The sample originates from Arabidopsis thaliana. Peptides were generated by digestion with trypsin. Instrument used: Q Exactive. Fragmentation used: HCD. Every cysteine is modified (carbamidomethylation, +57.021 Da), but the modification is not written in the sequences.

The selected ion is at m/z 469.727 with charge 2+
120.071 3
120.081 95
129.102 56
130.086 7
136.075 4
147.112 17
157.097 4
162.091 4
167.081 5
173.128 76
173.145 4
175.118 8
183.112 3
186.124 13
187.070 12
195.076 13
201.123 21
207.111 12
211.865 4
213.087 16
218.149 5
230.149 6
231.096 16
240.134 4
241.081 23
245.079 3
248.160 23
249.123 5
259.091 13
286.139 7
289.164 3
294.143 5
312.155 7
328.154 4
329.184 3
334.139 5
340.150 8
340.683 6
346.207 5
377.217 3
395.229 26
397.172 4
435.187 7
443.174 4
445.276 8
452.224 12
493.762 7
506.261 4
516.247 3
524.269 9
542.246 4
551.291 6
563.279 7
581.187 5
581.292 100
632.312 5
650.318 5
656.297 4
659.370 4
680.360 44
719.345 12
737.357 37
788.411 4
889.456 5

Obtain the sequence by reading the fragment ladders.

Taking the precursor at m/z 469.727 with its charge of 2+, we get a neutral mass of 937.439 Da.

y series, C-terminal end first, starting from the mass of water plus a proton (19.018):
y1 147.112: +128.094 = K
y2 248.160: +101.048 = T
y3 395.229: +147.069 = F
y4 524.269: +129.040 = E
y5 581.292: +57.023 = G
y6 680.360: +99.068 = V
The last y ion falls 258.09 short of MH+, which corresponds to a mass that would fit E + E

These steps get as far as [gap 258.09]VGEFTK, leaving the gaps open.

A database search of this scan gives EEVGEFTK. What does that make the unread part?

EE accounts for the 258.09 gap (calc. 258.085).
Total: 937.439 Da calculated, 937.439 Da from the precursor.

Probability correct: 0.99
Annotation: {"immonium F": 120.081, "y1-H2O": 129.102, "y1-NH3": 130.086, "y1": 147.112, "internal VG": 157.097, "internal GE": 187.070, "y2-H2O": 230.149, "a2": 231.096, "b2-H2O": 241.081, "y2": 248.160, "internal FT": 249.123, "b2": 259.091, "internal EVG": 286.139, "internal GEF": 334.139, "b3-H2O": 340.150, "y6++": 340.683, "y3-H2O": 377.217, "y3": 395.229, "b4-H2O": 397.172, "internal GEFT": 435.187, "y4-H2O": 506.261, "y4": 524.269, "y5-H2O": 563.279, "y5": 581.292, "y6": 680.360}
Apparently also in the isolation window: FSGKPTEDVVQAK (3+), giving y2 218.149, y3 346.207, y4 445.276, y6 659.370, y7 788.411, y8 889.456